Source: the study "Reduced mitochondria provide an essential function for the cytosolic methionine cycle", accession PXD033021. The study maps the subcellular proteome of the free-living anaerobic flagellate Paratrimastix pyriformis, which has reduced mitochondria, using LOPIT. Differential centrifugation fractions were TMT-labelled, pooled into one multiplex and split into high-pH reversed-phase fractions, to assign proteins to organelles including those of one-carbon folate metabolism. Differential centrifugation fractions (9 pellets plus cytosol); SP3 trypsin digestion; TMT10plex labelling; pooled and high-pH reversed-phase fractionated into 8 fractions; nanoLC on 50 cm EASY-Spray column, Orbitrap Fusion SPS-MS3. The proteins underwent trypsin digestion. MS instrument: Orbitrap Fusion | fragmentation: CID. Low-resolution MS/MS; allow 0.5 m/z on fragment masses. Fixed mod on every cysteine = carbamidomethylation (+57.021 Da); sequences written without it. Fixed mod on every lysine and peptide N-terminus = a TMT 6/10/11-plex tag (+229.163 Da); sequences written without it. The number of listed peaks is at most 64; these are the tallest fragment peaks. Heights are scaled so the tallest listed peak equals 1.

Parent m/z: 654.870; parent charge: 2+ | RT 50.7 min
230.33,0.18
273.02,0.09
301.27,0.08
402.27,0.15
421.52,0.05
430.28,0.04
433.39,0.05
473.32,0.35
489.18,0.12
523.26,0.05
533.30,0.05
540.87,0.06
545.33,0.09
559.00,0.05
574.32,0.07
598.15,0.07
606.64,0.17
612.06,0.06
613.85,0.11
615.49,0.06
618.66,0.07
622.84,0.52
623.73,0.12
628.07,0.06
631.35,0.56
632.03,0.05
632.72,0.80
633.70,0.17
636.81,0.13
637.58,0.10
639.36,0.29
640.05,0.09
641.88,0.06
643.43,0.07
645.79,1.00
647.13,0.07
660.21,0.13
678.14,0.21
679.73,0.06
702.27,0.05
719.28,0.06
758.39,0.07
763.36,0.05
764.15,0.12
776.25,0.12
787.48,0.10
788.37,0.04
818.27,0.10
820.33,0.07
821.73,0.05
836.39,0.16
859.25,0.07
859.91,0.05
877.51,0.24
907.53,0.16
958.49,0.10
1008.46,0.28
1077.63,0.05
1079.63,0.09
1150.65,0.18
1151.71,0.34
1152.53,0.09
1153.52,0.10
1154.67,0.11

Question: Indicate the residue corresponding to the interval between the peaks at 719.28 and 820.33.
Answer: The distance between the peaks is 101.05, which fits the residue mass of threonine (T), 101.05.

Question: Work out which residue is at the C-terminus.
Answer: The residue is arginine (R).

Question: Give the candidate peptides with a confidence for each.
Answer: ATSTSVTVTGR [high]

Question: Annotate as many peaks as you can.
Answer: 301.27 b1 | 402.27 b2 | 489.18 b3 | 533.30 y5 | 615.49 y6-NH3 | 632.72 y6 | 633.70 y6 13C | 645.79 precursor-H2O²⁺ | 702.27 y7-NH3 | 719.28 y7 | 758.39 b6-H2O | 776.25 b6 | 820.33 y8 | 877.51 b7 | 907.53 y9 | 958.49 b8-H2O | 1008.46 y10 | 1077.63 b9

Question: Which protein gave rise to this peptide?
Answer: IPT/TIG domain protein (PAPYR_8378, A0ABQ8UD88), residues 627 to 637.